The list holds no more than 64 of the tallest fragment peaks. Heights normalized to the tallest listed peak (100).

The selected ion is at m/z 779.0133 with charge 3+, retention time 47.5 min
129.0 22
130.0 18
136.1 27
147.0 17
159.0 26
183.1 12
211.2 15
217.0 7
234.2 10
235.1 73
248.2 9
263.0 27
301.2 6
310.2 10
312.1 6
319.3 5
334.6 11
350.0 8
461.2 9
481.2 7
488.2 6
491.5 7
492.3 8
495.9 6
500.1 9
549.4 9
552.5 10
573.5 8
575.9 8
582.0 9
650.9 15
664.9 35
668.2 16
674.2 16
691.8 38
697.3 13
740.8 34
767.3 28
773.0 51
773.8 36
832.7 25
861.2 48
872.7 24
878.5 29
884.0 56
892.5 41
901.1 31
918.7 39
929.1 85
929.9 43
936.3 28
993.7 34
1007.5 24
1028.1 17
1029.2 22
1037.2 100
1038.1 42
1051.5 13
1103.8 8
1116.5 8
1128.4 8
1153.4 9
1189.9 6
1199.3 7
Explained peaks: y1 +K at 147.0, y2 +S at 234.2, y3(2+) +M at 183.1, y8 at 936.3, y9 +A at 1007.5, y14(2+) at 878.5, y16(2+) +ET at 993.7, y17(2+) +S at 1037.2, y18(3+) +F at 740.8, b2 +DF at 263.0, b3 +S at 350.0, b10(2+) at 664.9, b17(2+) at 1051.5, y1-18 at 129.0, y2-17 at 217.0, a2 at 235.1, b4-18 or y4-18 at 461.2, y15(2+) or b15(2+) at 929.1, y17-18(2+) or b8 at 1028.1, prec-18(3+) at 773.0, imm. Y at 136.1
Putative IDs:
  DFSETYERYHAESLQNMSK: 0.99
Modified residues: none | Molecular formula: C100H147N27O36S | Monoisotopic mass: 2334.0223 Da | Explained intensity: 46% | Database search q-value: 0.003 | From protein: Protein HEXIM1 (Hexim1, Q8R409) | Location: 263-281 | Protein's organism: Mus musculus | Order not shown by the fragments: E4-T5, Y6-H10, E12-N16

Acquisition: The sample was prepared from Mus musculus. Sample details: strain: Swiss; material: brain synaptic membrane fraction; time: postnatal day 15; extract: immunoprecipitation, on-bead tryptic digest. Digestion protease: trypsin. MS/MS on Orbitrap Fusion Lumos, fragmentation by HCD. Low-resolution MS/MS; allow 0.5 m/z on fragment masses.